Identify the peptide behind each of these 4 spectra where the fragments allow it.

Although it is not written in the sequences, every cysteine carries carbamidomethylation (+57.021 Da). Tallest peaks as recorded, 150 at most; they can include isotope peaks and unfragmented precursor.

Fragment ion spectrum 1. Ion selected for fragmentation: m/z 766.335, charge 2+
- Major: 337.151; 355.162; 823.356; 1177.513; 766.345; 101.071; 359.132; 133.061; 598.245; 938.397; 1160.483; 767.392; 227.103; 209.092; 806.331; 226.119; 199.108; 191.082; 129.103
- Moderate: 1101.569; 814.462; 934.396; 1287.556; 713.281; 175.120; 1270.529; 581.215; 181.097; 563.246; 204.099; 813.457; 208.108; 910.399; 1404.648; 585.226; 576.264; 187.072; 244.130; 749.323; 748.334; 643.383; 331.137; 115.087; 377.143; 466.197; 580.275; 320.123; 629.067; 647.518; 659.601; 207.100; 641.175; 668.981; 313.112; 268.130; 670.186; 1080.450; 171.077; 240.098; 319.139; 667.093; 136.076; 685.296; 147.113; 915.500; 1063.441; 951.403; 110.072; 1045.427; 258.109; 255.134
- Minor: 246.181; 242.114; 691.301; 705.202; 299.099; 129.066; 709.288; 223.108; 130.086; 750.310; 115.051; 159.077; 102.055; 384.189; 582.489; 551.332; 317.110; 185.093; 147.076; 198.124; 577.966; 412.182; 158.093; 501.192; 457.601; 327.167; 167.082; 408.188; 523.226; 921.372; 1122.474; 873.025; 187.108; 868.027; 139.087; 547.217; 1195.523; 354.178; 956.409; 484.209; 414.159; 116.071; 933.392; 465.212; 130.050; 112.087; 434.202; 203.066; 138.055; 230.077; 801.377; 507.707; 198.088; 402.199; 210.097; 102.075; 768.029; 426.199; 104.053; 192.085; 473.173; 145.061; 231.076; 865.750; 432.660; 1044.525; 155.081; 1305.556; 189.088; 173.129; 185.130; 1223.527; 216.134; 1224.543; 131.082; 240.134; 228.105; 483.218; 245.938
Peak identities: no ion series assigned
Hits: not identified
Observed mass: 1530.655 Da

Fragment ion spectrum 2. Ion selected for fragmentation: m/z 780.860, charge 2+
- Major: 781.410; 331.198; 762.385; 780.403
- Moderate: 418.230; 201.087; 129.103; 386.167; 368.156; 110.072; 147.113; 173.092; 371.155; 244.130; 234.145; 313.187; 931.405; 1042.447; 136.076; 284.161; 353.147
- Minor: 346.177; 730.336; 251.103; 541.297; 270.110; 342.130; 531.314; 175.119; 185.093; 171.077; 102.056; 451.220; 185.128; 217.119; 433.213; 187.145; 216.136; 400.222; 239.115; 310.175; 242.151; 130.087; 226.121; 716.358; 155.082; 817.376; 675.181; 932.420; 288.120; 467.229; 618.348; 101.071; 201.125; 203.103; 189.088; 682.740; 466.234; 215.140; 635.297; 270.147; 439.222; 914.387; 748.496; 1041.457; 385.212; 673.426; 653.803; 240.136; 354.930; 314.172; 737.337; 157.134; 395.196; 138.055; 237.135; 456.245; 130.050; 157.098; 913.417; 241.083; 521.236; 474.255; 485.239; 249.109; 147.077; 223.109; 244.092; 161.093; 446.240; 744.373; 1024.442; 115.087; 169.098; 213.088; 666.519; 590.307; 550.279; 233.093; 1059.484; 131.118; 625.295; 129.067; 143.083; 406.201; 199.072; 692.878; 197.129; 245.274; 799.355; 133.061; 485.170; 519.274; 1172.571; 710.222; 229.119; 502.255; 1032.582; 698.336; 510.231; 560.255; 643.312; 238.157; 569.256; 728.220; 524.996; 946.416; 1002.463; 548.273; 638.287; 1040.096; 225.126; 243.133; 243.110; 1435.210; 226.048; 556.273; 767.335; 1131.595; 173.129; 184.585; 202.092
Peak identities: 249.109: y2 +TE, 386.167: y3 +H, 485.239: y4 +V, 556.273: y5 +A, 643.312: y6 +S, 730.336: y7 +S, 817.376: y8 +S, 931.405: y9 +N, 1059.484: y10 +Q, 1172.571: y11 +L, 201.087: b2 +AE, 288.120: b3 +S, 502.255: b5 +TL, 130.050: y1-H2O, 368.156: y3-H2O, 467.229: y4-H2O, 625.295: y6-H2O, 799.355: y8-H2O, 913.417: y9-H2O, 914.387: y9-NH3, 1041.457: y10-H2O, 1042.447: y10-NH3, 521.236: y10-H2O²⁺, 270.110: b3-H2O, 371.155: b4-H2O, 698.336: b14-H2O²⁺, 173.092: a2, 474.255: a5, 101.071: imm(Q), 102.056: imm(E), 110.072: imm(H), 202.092: b2 M+1
Hits:
- AESTLQNSSSAVHTE: 99%
Theoretical neutral mass: 1559.7063 Da; Matched intensity: 20%; Backbone bonds with an ion: 12 of 14; Species: Homo sapiens; Observed mass: 1559.705 Da

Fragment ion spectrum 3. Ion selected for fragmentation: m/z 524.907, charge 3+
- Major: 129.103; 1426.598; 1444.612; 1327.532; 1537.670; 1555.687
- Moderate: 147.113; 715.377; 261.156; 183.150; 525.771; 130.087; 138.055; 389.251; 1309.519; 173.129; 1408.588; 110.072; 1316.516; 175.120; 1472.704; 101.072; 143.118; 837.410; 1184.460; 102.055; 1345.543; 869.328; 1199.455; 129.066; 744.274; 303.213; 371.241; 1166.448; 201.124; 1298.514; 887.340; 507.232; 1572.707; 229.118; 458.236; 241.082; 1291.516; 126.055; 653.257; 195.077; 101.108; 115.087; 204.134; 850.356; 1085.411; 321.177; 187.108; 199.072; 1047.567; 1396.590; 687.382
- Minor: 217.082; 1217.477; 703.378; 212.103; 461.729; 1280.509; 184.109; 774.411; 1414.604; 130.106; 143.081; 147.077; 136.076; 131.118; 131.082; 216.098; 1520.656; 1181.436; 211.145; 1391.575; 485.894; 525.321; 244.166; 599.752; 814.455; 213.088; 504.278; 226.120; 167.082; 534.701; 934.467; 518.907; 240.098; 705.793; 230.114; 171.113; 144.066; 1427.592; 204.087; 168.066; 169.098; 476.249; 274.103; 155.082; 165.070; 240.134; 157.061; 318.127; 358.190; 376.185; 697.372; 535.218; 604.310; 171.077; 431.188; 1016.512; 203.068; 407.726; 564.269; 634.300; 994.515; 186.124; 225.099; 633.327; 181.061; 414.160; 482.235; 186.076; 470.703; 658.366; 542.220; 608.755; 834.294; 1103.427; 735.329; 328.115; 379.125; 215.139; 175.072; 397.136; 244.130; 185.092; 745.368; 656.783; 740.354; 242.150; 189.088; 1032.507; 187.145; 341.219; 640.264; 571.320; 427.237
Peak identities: 147.113: y1 +K, 204.134: y2 +G, 261.156: y3 +G, 131.082: y3²⁺, 389.251: y4 +K, 504.278: y5 +D, 633.327: y6 +E, 887.340: y8 +SE(ca), 608.755: y11²⁺ +LSE, 1345.543: y12 +E, 1444.612: y13 +V, 470.703: b8²⁺, 535.218: b9²⁺ +E, 1184.460: b10 +D, 656.783: b11²⁺ +K, 1426.598: b13 +GG, 129.103: y1-H2O, 130.087: y1-NH3, 186.124: y2-H2O, 187.108: y2-NH3, 244.130: y3-NH3, 371.241: y4-H2O, 869.328: y8-H2O, 1085.411: y10-H2O, 599.752: y11-H2O²⁺, 1327.532: y12-H2O, 211.145: b2-NH3, 1166.448: b10-H2O, 1408.588: b13-H2O, 101.108: a1, 518.907: precursor-H2O³⁺, 1572.707: precursor, 102.055: imm(E), 130.106: y1-H2O M+1, 1427.592: b13 M+1
Hits:
- KVELSESEEDKGGK with a calcium ion in place of two protons (+37.947 Da) (unlocalised): 90%
Species: Homo sapiens; Observed mass: 1571.699 Da

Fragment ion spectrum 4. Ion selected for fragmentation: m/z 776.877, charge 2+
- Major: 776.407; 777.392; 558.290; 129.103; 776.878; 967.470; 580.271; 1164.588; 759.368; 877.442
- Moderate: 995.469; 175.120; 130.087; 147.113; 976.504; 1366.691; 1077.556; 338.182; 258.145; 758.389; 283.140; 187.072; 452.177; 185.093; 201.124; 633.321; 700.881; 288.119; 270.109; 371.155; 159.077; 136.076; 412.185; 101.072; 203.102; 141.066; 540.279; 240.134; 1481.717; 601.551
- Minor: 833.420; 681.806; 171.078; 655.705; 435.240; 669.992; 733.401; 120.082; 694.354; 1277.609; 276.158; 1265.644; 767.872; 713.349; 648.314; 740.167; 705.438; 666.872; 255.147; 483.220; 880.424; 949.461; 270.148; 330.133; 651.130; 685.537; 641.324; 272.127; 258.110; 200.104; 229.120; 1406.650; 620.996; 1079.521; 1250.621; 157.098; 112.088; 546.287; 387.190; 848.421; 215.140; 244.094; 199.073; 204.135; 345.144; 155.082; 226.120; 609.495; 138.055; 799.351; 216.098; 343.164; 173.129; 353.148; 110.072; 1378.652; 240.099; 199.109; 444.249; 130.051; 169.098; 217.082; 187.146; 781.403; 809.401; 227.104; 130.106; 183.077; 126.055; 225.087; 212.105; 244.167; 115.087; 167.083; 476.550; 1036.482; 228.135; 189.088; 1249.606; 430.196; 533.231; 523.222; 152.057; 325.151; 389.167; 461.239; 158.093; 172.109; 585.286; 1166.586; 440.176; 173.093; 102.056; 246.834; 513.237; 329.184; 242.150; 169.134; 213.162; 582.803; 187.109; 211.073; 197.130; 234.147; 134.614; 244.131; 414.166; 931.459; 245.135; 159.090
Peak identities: no ion series assigned
Hits: not identified
Observed mass: 1551.739 Da

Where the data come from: The sample was taken from Homo sapiens. The study maps chromatin-bound STAG1 (SA1) interaction partners in HCT116 cells with and without acute auxin-induced RAD21 (cohesin) degradation. SA1 immunoprecipitations from untreated, auxin-treated, control siRNA and SA1 siRNA cells, plus IgG mock pulldowns, were compared by label-free quantification in three biological replicates. Protein cleavage by trypsin. The instrument in this experiment was Q Exactive. The peak lists were processed by MaxQuant, which moves fragments of known charge to their 1+ m/z.